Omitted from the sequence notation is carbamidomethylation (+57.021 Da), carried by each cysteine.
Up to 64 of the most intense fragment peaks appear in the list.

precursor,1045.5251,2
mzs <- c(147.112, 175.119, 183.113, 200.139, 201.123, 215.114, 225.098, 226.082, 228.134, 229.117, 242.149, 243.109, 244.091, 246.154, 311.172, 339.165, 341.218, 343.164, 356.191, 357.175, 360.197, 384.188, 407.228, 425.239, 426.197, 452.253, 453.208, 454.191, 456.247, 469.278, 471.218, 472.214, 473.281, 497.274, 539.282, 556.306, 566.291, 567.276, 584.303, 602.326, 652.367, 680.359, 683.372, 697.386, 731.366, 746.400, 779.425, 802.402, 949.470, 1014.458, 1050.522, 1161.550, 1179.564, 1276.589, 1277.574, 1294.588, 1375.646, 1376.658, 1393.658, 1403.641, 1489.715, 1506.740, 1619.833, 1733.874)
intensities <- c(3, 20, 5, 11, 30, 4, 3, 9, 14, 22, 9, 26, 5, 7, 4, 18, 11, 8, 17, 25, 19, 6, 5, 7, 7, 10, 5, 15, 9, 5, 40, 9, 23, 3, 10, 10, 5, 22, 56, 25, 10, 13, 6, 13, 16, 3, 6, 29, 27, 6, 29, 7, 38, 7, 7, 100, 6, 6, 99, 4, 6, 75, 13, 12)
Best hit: DLQNLLVDETFAEEINAR
Chance of being right: 0.99
Modifications: none | Formula: C90H144N24O33 | Calculated mass: 2089.0328 Da | Precursor error: +1.4 ppm | Share of listed intensity explained: 88% | Cleavages seen: 16 of 17 | Protein: 6-phosphogluconate dehydrogenase, decarboxylating (PTTT1_LOCUS53781, A0A8J9TGI3) | Taxon: Phaeodactylum tricornutum | Precursor neutral mass: 2089.036 Da | Residues whose order the peaks leave open: D1-L2
Fragment assignments: y1 = 175.119, int NL-CO = 200.139, a2 = 201.123, int QN-CO = 215.114, int NL = 228.134, b2 = 229.117, int LQ = 242.149, int QN = 243.109, y2 = 246.154, b3-H2O = 339.165, int NLL = 341.218, int LQN = 356.191, b3 = 357.175, y3 = 360.197, b4-H2O = 453.208, b4-NH3 = 454.191, int LQNL = 469.278, b4 = 471.218, y4 = 473.281, a5 = 556.306, b5-H2O = 566.291, b5-NH3 = 567.276, b5 = 584.303, y5 = 602.326, b6-NH3 = 680.359, b6 = 697.386, y6 = 731.366, b7-NH3 = 779.425, y7 = 802.402, y8 = 949.470, y9 = 1050.522, y10-H2O = 1161.550, y10 = 1179.564, y11-H2O = 1276.589, y11-NH3 = 1277.574, y11 = 1294.588, y12-H2O = 1375.646, y12-H2O+i = 1376.658, y12 = 1393.658, y13-NH3 = 1489.715, y13 = 1506.740, y14 = 1619.833, y15 = 1733.874

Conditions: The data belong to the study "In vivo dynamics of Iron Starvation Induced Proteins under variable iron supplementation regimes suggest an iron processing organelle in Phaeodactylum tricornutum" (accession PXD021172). The sample was taken from Phaeodactylum tricornutum. The peptides come from proteins digested with trypsin. These spectra were measured on Q Exactive Plus.